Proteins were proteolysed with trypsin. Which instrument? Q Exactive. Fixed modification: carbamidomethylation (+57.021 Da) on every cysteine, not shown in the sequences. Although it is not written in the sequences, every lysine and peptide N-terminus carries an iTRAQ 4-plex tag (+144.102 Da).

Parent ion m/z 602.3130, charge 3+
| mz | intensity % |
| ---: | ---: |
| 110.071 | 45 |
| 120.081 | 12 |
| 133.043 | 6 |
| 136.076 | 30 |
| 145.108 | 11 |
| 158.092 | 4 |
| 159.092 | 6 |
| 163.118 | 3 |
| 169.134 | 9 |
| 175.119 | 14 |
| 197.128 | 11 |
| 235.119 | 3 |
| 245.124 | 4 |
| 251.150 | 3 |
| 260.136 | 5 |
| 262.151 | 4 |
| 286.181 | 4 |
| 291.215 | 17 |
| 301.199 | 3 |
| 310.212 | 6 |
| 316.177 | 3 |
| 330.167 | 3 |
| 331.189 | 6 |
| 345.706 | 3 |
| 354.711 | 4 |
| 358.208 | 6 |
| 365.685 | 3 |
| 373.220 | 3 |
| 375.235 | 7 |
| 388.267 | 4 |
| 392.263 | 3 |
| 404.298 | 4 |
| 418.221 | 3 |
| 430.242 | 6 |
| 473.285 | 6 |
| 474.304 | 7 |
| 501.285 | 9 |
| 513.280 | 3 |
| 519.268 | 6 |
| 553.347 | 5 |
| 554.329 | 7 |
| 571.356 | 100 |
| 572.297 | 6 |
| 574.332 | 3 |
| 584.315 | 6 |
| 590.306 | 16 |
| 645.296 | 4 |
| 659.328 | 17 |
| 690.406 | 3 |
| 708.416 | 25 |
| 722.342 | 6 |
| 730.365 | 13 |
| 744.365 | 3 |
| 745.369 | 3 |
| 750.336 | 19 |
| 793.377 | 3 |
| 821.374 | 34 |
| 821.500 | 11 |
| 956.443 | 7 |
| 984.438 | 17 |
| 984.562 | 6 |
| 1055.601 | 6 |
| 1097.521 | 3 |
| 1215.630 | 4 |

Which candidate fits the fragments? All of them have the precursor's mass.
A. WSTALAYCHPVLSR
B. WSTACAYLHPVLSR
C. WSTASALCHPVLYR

The peptide is WSTACAYLHPVLSR (B).

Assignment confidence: secure, 99%
Ions assigned: y5 = 571.356; imm H = 110.071; b6 = 821.374; imm Y = 136.076; y6 = 708.416; b5 = 750.336; b7 = 984.438; b4 = 590.306; y1 = 175.119; internal PV = 197.128; y7 = 821.500; intact tag = 145.108; internal PV-CO = 169.134; a7 = 956.443; y4 = 474.304; y5-NH3 = 554.329; y3 = 375.235; a5 = 722.342; imm C(cam) = 133.043; y3-NH3 = 358.208; y8 = 984.562; imm W = 159.092; b3 = 519.268; b4-H2O = 572.297; internal PVL = 310.212; y9 = 1055.601; b1 = 331.189; y5-H2O = 553.347; y6++ = 354.711; y5++ = 286.181; y10 = 1215.630; y1-NH3 = 158.092; y2-NH3 = 245.124; y2 = 262.151; b8 = 1097.521; internal HP = 235.119; y6-H2O++ = 345.706; internal LH = 251.150; a6 = 793.377; b2 = 418.221; y6-H2O = 690.406